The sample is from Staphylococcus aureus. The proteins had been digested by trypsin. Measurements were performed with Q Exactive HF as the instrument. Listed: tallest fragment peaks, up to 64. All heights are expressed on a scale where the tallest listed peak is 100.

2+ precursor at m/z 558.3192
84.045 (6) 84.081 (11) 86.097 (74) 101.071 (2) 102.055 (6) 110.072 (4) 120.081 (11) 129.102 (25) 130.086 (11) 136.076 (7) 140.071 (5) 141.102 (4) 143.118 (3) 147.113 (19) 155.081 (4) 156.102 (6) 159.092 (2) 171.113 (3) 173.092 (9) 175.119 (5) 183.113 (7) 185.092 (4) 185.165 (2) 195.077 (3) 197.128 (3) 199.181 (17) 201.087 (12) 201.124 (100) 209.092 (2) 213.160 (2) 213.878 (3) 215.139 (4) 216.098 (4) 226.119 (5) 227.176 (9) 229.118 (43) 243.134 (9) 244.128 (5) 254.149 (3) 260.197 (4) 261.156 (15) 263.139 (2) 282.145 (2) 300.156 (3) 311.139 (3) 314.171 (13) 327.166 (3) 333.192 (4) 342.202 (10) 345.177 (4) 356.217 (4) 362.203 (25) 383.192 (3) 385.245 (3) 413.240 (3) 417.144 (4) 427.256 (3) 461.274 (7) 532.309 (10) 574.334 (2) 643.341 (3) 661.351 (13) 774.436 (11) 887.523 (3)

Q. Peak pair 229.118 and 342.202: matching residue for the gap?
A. The spacing comes out at 113.084. That corresponds to leucine or isoleucine (L/I), residue mass 113.084.

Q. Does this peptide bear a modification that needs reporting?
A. No modification to report.

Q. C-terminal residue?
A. Lysine, symbol K.

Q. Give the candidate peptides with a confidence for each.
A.
1. DIILEAVTNK | 0.99

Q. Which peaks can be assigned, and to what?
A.
201.124 a2
86.097 Imm-L/I
229.118 b2
129.102 y1-H2O
362.203 y3
147.113 y1
199.181 int. II-CO
261.156 y2
661.351 y6
314.171 int. LEA
201.087 int. EA
84.081 Imm-K-NH3
774.436 y7
130.086 y1-NH3
532.309 y5
342.202 b3
173.092 int. EA-CO
243.134 int. LE
227.176 int. II
461.274 y4
102.055 Imm-E
84.045 Imm-E-H2O
244.128 y2-NH3
215.139 int. LE-CO
345.177 y3-NH3
216.098 int. TN
356.217 int. ILE
887.523 y8
300.156 int. EAV
171.113 int. AV
413.240 int. LEAV
143.118 int. AV-CO
427.256 int. ILEA
643.341 y6-H2O
282.145 int. EAV-H2O

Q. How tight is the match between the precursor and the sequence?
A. Error in ppm: +0.4 (calculated m/z 558.3190).

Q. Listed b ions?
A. b2 and b3.

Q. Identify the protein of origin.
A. asparaginase (ansA, A0AAJ4YUH4), residues 67 to 76 (not unique: other genes encoding it, 8).

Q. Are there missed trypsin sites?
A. Count: 0.